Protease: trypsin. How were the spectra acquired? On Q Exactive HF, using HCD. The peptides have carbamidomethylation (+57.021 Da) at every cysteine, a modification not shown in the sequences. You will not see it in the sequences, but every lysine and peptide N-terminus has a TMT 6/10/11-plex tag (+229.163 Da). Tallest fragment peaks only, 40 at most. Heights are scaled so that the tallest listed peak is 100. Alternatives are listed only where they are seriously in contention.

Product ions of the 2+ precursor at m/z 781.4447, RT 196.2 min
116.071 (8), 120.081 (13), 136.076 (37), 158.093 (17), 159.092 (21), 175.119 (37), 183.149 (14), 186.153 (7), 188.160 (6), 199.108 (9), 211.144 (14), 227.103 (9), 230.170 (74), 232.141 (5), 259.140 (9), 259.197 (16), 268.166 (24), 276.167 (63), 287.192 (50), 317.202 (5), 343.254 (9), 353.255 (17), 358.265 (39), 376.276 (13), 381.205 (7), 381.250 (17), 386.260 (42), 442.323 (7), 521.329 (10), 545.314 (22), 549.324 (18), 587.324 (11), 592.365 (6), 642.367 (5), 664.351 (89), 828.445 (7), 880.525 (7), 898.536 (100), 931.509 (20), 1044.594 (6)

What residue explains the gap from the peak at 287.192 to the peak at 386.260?
The spacing of 99.068 matches valine (V), whose residue mass is 99.068.

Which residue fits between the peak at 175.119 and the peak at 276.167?
The gap equals 101.048 and corresponds to threonine (T), which has a residue mass of 101.048.

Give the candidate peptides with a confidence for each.
GVYDPLGLIETR
Posterior probability: 99%

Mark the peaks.
immonium Y at 136.076, y1-NH3 at 158.093, y1 at 175.119, int. PL-CO at 183.149, int. PL at 211.144, tag ion at 230.170, y2-NH3 at 259.140, a1 at 259.197, int. PLG at 268.166, y2 at 276.167, b1 at 287.192, a2 at 358.265, int. PLGL at 381.250, b2 at 386.260, a3 at 521.329, b3 at 549.324, b4 at 664.351, y8-H2O at 880.525, y8 at 898.536, b7 at 931.509, b8 at 1044.594

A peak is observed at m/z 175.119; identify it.
The peak at m/z 175.119 is assigned to y1, which represents the last residue (R), charge 1+.

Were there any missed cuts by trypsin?
There are none.

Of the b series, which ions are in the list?
b1, b2, b3, b4, b7 and b8.